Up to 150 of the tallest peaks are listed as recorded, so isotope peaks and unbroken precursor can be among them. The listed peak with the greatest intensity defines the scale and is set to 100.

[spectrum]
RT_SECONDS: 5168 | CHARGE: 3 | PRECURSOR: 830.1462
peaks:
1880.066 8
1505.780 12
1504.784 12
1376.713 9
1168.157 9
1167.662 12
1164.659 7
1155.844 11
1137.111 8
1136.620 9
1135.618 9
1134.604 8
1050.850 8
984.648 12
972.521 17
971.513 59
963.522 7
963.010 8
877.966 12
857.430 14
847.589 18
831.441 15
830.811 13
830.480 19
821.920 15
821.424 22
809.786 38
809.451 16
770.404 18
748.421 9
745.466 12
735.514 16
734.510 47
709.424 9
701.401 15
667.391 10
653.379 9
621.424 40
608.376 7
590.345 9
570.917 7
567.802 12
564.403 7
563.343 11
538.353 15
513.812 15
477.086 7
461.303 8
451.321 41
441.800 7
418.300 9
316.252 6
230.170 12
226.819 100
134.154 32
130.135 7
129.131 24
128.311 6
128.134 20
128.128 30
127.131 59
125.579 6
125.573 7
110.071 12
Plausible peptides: {"[+304.2071]-LGDASLSEGLEQHLLGLK[+304.2071]": 0.99}
Elemental formula: C98[13C]14H188N24[15N]4O34; Share of listed intensity explained: 46%; Bond coverage: 11 of 17; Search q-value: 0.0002; Residues whose order the peaks leave open: G2-D3, A4-S5, L6-G9, L10-E11
Matched peaks: 110.071 imm(H), 127.131 tag reporter, 128.128 tag reporter, 128.134 tag reporter, 129.131 tag reporter, 130.135 tag reporter, 134.154 tag reporter, 418.300 b1, 451.321 y1, 564.403 y2, 590.345 b3, 621.424 y3, 734.510 y4, 735.514 y4 iso1, 748.421 b5, 821.424 b13^2, 821.920 b13^2 iso1, 847.589 y5, 877.966 b14^2, 963.010 b16^2, 984.648 y6, 1134.604 b9, 1376.713 b11, 1504.784 b12, 1505.780 b12 iso1

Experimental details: Cleaved with trypsin. The instrument was Orbitrap Fusion Lumos.